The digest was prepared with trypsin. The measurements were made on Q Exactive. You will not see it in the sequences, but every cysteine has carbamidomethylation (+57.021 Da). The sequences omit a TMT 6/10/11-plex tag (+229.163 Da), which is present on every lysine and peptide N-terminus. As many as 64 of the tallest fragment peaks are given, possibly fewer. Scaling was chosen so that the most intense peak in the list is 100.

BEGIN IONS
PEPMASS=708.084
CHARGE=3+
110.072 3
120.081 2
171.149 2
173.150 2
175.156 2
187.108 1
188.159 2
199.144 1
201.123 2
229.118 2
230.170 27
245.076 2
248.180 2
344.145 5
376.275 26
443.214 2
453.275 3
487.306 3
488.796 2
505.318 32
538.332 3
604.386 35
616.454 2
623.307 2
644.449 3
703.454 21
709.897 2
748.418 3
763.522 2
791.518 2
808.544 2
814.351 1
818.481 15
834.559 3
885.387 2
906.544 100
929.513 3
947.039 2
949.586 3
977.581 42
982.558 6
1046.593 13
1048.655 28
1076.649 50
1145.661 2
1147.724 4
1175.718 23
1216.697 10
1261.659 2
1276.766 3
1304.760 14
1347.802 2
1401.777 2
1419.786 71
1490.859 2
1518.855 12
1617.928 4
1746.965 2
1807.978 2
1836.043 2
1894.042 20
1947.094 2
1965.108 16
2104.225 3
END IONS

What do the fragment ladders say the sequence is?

With a charge of 3+, the precursor at m/z 708.084 amounts to 2121.230 Da as a neutral molecule.

Reading the y ions from the C-terminus, with water plus a proton (19.018) as the start:
y1 376.275: +357.257 = K(+229.16)
y2 505.318: +129.043 = E
y3 604.386: +99.068 = V
y4 703.454: +99.068 = V
y5 818.481: +115.027 = D
y7 1046.593: +228.112 = a gap that could be D + L/I, or E + V, or M + P
y8 1145.661: +99.068 = V
y9 1216.697: +71.036 = A
y(n) 1836.043: +619.346 = an unread stretch
Last y -> MH+ (whole peptide): 286.19 = G with the terminal +229.16

b ladder, read from the N-terminal end, beginning with a proton (1.007):
b2 644.449: +643.442 = a gap that could be G + K(+229.16), after taking off the terminal +229.16
b3 791.518: +147.069 = F
b4 906.544: +115.026 = D
b5 977.581: +71.037 = A
b6 1076.649: +99.068 = V
b7 1175.718: +99.069 = V
b8 1304.760: +129.042 = E
b9 1419.786: +115.026 = D
b10 1518.855: +99.069 = V
b11 1617.928: +99.073 = V
b12 1746.965: +129.037 = E
Interval from the last b ion to the full peptide (MH+ less H2O): 357.26 = K(+229.16)

Between the cleavages of b 644.449 and y 1836.043, by the precursor mass: 357.25 = K(+229.16)

The peptide comes out as GKFDAVVEDVVEK, calculated mass 2121.229 Da.

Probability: 0.99
Peak identities:
mz,ion
120.081,imm F
171.149,int VV-CO
199.144,int VV
201.123,int VE-CO
229.118,int VE
230.170,whole tag
245.076,int ED
344.145,int VED
376.275,y_1
443.214,int VVED
487.306,y_2-H2O
505.318,y_2
604.386,y_3
616.454,a_2
644.449,b_2
703.454,y_4
763.522,a_3
791.518,b_3
818.481,y_5
906.544,b_4
929.513,y_6-H2O
949.586,a_5
977.581,b_5
1046.593,y_7
1048.655,a_6
1076.649,b_6
1145.661,y_8
1147.724,a_7
1175.718,b_7
1216.697,y_9
1276.766,a_8
1304.760,b_8
1401.777,b_9-H2O
1419.786,b_9
1490.859,a_10
1518.855,b_10
1617.928,b_11
1746.965,b_12
1836.043,y_12